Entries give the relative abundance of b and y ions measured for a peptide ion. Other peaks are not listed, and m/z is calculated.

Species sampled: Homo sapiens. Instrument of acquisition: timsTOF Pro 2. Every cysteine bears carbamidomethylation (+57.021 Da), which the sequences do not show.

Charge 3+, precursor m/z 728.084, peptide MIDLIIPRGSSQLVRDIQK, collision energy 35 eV
```text
- 360.159 <712> b3
- 473.243 <374> b4
- 587.333 <389> y10++
- 615.844 <201> y11++
- 659.383 <208> y5
- 693.894 <322> y12++
- 699.411 <185> b6
- 712.900 <366> b13++
- 742.421 <492> y13++
- 758.452 <578> y6
- 798.963 <484> y14++
- 840.485 <299> b15++
- 855.505 <877> y15++
- 871.536 <173> y7
- 912.047 <342> y16++
- 969.560 <999> y17++
- 999.595 <275> y8
- 1018.570 <661> b18++
- 1026.102 <409> y18++
- 1086.627 <378> y9
```

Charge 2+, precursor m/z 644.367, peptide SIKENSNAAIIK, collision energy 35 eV
```text
- 373.281 <860> y3
- 458.261 <539> b4
- 572.304 <122> b5
- 629.398 <730> y6
- 716.430 <964> y7
- 773.379 <608> b7
- 830.473 <773> y8
- 844.416 <756> b8
- 915.453 <469> b9
- 959.516 <999> y9
- 1028.537 <504> b10
- 1087.611 <434> y10
- 1141.621 <96> b11
```

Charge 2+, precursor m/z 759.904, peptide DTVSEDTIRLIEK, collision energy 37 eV
```text
- 217.082 <944> b2
- 276.155 <841> y2
- 316.150 <999> b3
- 389.239 <826> y3
- 647.252 <385> b6
- 658.425 <417> y5
- 771.509 <967> y6
- 861.384 <574> b8
- 872.556 <708> y7
- 987.583 <346> y8
- 1017.485 <653> b9
- 1116.626 <480> y9
- 1130.569 <189> b10
- 1203.658 <858> y10
- 1243.653 <488> b11
- 1302.726 <535> y11
- 1372.695 <763> b12
```

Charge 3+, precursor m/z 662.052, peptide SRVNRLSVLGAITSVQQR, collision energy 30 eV
```text
- 577.344 <999> b11++
- 617.337 <655> y5
- 684.410 <152> b13++
- 718.384 <488> y6
- 841.489 <232> b16++
- 902.505 <703> y8
- 905.518 <376> b17++
- 959.527 <328> y9
- 1072.611 <567> y10
```

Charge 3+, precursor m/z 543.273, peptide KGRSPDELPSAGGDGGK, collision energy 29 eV
```text
- 261.156 <86> y3
- 321.172 <368> b6++
- 373.177 <581> y9++
- 376.183 <107> y4
- 385.693 <245> b7++
- 429.257 <113> b4
- 429.719 <298> y10++
- 433.204 <109> y5
- 442.235 <275> b8++
- 490.226 <331> y6
- 490.762 <201> b9++
- 494.241 <147> y11++
- 526.310 <113> b5
- 534.278 <110> b10++
- 561.263 <245> y7
- 569.796 <221> b11++
- 598.307 <135> b12++
- 600.281 <124> y13++
- 641.337 <84> b6
- 648.295 <139> y8
- 684.331 <79> b14++
- 712.842 <139> b15++
- 741.353 <144> b16++
- 745.348 <999> y9
- 750.358 <214> y16++
- 770.379 <431> b7
- 858.432 <193> y10
- 883.463 <550> b8
- 987.474 <130> y11
- 1067.548 <83> b10
```

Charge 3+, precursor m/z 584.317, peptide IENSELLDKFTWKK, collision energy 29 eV
```text
- 243.134 <666> b2
- 275.208 <497> y2
- 357.177 <590> b3
- 419.253 <999> y6++
- 444.209 <631> b4
- 562.335 <327> y4
- 573.251 <631> b5
- 589.850 <549> y9++
- 654.372 <759> y10++
- 697.888 <713> y11++
- 709.403 <532> y5
- 754.909 <800> y12++
- 819.430 <771> y13++
- 837.498 <438> y6
- 914.447 <403> b8
- 952.525 <415> y7
- 1065.609 <362> y8
- 1178.693 <216> y9
- 1290.658 <64> b11
- 1307.736 <608> y10
```

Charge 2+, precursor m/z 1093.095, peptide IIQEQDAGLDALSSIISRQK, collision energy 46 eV
```text
- 275.171 <641> y2
- 612.335 <820> b5
- 727.362 <820> b6
- 798.399 <915> b7
- 831.505 <231> y7
- 918.537 <999> y8
- 968.505 <736> b9
- 1217.685 <379> y11
- 1458.828 <536> y14
```

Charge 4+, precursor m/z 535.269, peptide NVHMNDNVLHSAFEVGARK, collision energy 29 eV
```text
- 265.674 <532> y5++
- 351.178 <358> b3
- 374.251 <368> y3
- 431.272 <999> y4
- 482.218 <253> b4
- 530.341 <726> y5
- 551.294 <401> y10++
- 587.775 <276> b10++
- 596.261 <181> b5
- 607.836 <411> y11++
- 631.291 <283> b11++
- 657.370 <227> y12++
- 659.383 <309> y6
- 666.809 <808> b12++
- 711.288 <250> b6
- 740.344 <611> b13++
- 804.865 <223> b14++
- 806.452 <240> y7
- 825.331 <237> b7
- 828.926 <329> y15++
- 854.399 <401> b15++
- 877.489 <230> y8
- 924.399 <115> b8
- 964.521 <292> y9
- 1037.483 <76> b9
- 1214.664 <141> y11
```

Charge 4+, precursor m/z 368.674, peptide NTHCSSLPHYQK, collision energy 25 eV
```text
- 275.171 <488> y2
- 288.150 <592> y4++
- 336.677 <433> y5++
- 393.219 <372> y6++
- 436.735 <281> y7++
- 438.235 <543> y3
- 480.251 <456> y8++
- 575.294 <520> y4
- 599.259 <462> b10++
- 600.219 <233> b5
- 628.796 <398> y10++
- 672.346 <999> y5
- 785.430 <323> y6
- 872.462 <268> y7
```

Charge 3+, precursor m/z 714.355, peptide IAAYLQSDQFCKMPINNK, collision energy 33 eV
```text
- 256.166 <437> b3
- 261.156 <388> y2
- 419.229 <498> b4
- 532.313 <189> b5
- 585.336 <377> y5
- 660.372 <87> b6
- 697.831 <366> y11++
- 716.376 <607> y6
- 741.347 <343> y12++
- 805.377 <271> y13++
- 844.471 <358> y7
- 861.919 <509> y14++
- 862.430 <517> b8
- 943.450 <226> y15++
- 978.969 <999> y16++
- 1014.487 <305> y17++
- 1279.629 <124> y10
- 1481.688 <305> y12
```

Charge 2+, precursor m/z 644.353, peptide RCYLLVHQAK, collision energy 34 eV
```text
- 218.150 <384> y2
- 346.208 <283> y3
- 483.267 <713> y4
- 582.336 <350> y5
- 593.286 <82> b4
- 695.420 <149> y6
- 706.370 <527> b5
- 805.439 <999> b6
- 808.504 <265> y7
- 942.498 <353> b7
- 971.567 <168> y8
- 1070.556 <244> b8
- 1141.594 <274> b9
```